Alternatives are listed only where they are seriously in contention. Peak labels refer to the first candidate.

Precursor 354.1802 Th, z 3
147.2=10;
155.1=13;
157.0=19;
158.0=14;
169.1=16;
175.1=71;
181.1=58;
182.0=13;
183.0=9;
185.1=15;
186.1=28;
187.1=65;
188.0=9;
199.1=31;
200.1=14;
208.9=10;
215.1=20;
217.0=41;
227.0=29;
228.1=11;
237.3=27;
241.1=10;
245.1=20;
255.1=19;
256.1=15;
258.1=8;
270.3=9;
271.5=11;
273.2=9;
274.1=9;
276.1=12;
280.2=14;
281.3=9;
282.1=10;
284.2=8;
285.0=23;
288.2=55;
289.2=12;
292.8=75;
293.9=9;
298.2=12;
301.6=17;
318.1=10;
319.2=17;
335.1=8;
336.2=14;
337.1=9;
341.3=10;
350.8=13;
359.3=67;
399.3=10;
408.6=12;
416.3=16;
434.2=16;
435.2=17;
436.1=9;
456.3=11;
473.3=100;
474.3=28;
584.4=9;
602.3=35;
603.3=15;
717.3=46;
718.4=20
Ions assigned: 175.1 (y1+), 288.2 (y2+), 416.3 (y3+), 473.3 (y4+), 237.3 (y4++), 602.3 (y5+), 717.3 (y6+), 359.3 (y6++), 245.1 (b2+), 217.0 (a2+), 474.3 (y4+ isotope), 603.3 (y5+ isotope), 718.4 (y6+ isotope)
Call: EDVDEGKIR
Posterior probability: 99%
PTMs: none
Precursor error: -0.8 ppm
Backbone bonds with an ion: 7 of 8
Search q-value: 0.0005
Protein: Chromodomain-helicase-DNA-binding protein 8 (CHD8, Q9HCK8)
Protein positions: 765-773

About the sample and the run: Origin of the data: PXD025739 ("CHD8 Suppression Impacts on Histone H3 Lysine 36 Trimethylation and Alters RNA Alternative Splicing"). The specimen is from Homo sapiens. Experimental condition: strain: iPSC-derived neural progenitor line GM8330-8; material: nuclear fraction; treatment: CHD8 immunoprecipitation (antibody NB100-60417, N-terminal); extract: co-immunoprecipitate, in-gel trypsin digest. The digestion used trypsin. Mass spectrometer: Orbitrap Fusion. Fragmentation method: HCD. Fragment m/z values are accurate only to about 0.5.